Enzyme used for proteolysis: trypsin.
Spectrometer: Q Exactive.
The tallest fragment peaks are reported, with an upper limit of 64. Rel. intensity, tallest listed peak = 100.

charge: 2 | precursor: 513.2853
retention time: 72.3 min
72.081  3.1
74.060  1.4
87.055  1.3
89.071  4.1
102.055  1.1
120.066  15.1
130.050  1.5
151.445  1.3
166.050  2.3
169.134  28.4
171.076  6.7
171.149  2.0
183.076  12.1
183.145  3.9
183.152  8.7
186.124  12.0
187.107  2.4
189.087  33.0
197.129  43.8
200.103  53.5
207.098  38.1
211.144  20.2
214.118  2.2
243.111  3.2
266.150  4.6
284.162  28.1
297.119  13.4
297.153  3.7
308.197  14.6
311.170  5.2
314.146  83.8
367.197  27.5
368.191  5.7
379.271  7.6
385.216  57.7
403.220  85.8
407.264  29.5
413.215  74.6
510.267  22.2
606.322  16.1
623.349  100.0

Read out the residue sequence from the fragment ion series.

The precursor appears at m/z 513.2853 with charge 2+; its neutral mass is 1024.556 Da.

y series from the C-terminal end, starting value H2O + H+ (19.018):
y1 120.066: +101.048 = T
y2 207.098: +87.032 = S
y4 403.220: +196.122 = perhaps P + V (order unknown)
End of the y ladder to MH+: 622.34 = an unread stretch

The b series goes from the N-terminus, and its starting value is a proton (1.007):
b2 200.103: +199.096 = perhaps A + Q (order unknown)
b3 314.146: +114.043 = N
b4 413.215: +99.069 = V
b5 510.267: +97.052 = P
b6 623.349: +113.082 = L/I

So far the sequence reads [gap 199.096]NVPL[gap 196.122]ST, with masses in place of the unread parts. Mass does not tell L from I, so L stands for either.

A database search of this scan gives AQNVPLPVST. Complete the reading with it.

The gap of 199.096 is AQ, calculated 199.096.
The gap of 196.122 is PV, calculated 196.121.
The whole peptide comes to 1024.555 Da, against 1024.556 measured.

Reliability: 99%
Peak annotations: imm V at 72.08; imm T at 74.06; imm N at 87.06; y1-H2O at 102.06; y1 at 120.07; int(VP-CO) at 169.13; b2-NH3 at 183.08; int(NV-CO) at 186.12; int(VS) at 187.11; y2-H2O at 189.09; int(VP) at 197.13; b2 at 200.10; y2 at 207.10; int(PL) at 211.14; int(NV) at 214.12; int(QN) at 243.11; int(PVS-H2O) at 266.15; int(PVS) at 284.16; b3-NH3 at 297.12; int(PLP) at 308.20; int(NVP) at 311.17; b3 at 314.15; y4 at 403.22; int(VPLP) at 407.26; b4 at 413.22; b5 at 510.27; b6-NH3 at 606.32; b6 at 623.35